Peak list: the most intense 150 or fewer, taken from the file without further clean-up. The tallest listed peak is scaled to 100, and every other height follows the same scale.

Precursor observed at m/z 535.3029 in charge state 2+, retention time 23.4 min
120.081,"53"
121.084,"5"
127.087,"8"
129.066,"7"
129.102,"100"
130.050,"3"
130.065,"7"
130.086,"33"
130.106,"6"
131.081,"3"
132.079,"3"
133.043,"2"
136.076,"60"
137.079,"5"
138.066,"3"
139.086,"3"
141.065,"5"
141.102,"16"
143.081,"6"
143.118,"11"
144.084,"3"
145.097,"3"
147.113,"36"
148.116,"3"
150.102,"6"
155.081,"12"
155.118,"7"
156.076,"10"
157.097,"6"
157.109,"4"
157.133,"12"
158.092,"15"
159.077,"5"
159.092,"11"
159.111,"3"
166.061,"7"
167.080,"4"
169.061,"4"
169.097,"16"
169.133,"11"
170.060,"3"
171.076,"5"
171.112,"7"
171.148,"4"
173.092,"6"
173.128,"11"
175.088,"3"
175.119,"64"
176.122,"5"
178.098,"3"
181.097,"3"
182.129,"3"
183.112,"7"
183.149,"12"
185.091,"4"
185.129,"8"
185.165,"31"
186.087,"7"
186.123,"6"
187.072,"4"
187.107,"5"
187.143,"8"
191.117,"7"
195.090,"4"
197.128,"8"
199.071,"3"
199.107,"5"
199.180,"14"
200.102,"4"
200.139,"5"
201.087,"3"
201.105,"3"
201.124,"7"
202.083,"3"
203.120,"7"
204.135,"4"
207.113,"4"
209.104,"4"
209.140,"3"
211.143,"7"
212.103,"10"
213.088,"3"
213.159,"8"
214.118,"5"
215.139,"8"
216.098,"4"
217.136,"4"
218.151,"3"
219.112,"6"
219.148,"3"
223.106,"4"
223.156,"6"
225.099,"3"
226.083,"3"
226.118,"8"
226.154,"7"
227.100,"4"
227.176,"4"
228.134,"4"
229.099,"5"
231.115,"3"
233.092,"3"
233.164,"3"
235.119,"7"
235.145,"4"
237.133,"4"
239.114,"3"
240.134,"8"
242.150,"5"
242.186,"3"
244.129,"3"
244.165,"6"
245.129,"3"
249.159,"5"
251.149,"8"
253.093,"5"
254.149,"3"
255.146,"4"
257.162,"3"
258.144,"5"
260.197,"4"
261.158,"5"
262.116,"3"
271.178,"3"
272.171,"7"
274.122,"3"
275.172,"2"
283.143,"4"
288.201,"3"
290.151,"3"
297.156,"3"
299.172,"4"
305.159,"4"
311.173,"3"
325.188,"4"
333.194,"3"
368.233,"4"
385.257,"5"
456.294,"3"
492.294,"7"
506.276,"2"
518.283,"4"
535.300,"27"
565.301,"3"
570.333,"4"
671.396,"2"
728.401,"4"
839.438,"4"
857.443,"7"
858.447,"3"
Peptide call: LVEGTNAPLR (0.95)
Modifications: none
Calculated monoisotopic mass: 1068.5928 Da
Mass error: -1.4 ppm
Explained intensity: 17%
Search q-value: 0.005
Residues whose order the peaks leave open: L1-V2, G4-T5
Peak labels: 175.119 is y1; 185.165 is a2; 535.300 is p^2; 158.092 is y1-NH3; 213.159 is b2; 857.443 is y8; 385.257 is y3; 176.122 is y1 iso1; 728.401 is y7; 368.233 is y3-NH3; 570.333 is y5; 839.438 is y8-H2O; 157.109 is y1-H2O; 288.201 is y2; 271.178 is y2-NH3; 858.447 is y8 iso1; 456.294 is y4

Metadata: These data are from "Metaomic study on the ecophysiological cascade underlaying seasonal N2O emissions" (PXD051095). Experimental condition: organism: wastewater treatment plant microbial community; extract: total protein, tryptic peptides. For digestion, trypsin was used. The instrument in this experiment was Q Exactive Plus; ions were fragmented by HCD.